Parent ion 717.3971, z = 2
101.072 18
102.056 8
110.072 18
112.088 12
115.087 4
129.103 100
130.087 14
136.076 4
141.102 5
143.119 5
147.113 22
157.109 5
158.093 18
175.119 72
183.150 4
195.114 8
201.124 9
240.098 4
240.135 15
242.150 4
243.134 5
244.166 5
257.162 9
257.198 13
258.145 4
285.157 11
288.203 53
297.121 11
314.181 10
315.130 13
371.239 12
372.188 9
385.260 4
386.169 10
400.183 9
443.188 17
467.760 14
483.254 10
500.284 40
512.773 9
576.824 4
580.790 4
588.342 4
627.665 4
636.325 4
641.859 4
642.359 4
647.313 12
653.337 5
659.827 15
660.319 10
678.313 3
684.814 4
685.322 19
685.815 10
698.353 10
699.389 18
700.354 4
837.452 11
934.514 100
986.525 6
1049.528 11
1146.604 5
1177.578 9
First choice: KKQDPPVTHDLR [99%]
Molecular formula: C62H104N20O19
Error: +0.7 ppm
Share of listed intensity explained: 52%
Neutral mass: 1432.780 Da
Peak annotations: 175.119 [y1]; 288.203 [y2]; 837.452 [y7]; 934.514 [y8]; 467.760 [y8++]; 1049.528 [y9]; 1177.578 [y10]; 653.337 [y11++]; 257.198 [b2]; 385.260 [b3]; 500.284 [b4]; 1146.604 [b10]; 157.109 [y1-H2O]; 158.093 [y1-NH3]; 580.790 [y10-NH3++]; 483.254 [b4-NH3]; 195.114 [internal-PP]; 201.124 [internal-VT]; 257.162 [internal-KQ]; 372.188 [internal-KQD]; 647.313 [internal-PPVTHD]; 101.072 [imm Q]; 110.072 [imm H]; 112.088 [imm R-NH3]

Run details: Recorded for this sample: organism: Homo sapiens; hepatitis C virus; strain: Huh7.5; material: cell lysate streptavidin pull-down; extract: biotinylated proteins, streptavidin enrichment, in-gel trypsin digest. Peptides were generated by digestion with trypsin. These are HCD spectra acquired on Q Exactive.